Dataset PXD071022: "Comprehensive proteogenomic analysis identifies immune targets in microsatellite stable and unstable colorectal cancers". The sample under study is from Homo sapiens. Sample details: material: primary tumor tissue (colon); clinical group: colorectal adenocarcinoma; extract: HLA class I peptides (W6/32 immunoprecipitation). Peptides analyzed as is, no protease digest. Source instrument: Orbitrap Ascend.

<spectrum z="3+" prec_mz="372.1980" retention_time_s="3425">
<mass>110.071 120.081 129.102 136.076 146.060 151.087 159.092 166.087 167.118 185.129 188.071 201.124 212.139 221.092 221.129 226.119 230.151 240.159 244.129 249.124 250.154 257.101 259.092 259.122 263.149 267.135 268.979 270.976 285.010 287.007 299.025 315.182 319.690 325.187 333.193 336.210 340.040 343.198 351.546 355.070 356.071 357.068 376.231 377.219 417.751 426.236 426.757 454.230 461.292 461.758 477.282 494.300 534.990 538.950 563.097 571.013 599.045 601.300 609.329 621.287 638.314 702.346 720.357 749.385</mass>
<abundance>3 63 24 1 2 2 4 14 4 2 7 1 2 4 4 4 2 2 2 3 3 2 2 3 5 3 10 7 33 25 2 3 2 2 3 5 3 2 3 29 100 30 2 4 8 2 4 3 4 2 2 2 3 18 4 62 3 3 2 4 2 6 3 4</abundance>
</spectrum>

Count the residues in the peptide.
Length: 9 residues.

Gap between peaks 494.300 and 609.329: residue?
The difference is 115.029, which corresponds to aspartate (D), residue mass 115.027.

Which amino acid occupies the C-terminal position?
Residue: phenylalanine (F).

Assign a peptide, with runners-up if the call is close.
{"KTFEDKVTF": 0.99}

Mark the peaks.
120.081: immonium F, 166.087: y1, 212.139: b2-H2O, 230.151: b2, 249.124: y2-H2O, 267.135: y2, 377.219: b3, 494.300: y4, 609.329: y5, 621.287: b5, 720.357: y6-H2O, 749.385: b6

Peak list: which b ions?
b2, b3, b5 and b6.

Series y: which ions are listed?
y1, y2, y4 and y5.

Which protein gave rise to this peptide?
von Willebrand factor A domain-containing protein 5A (VWA5A, O00534), residues 525 to 533.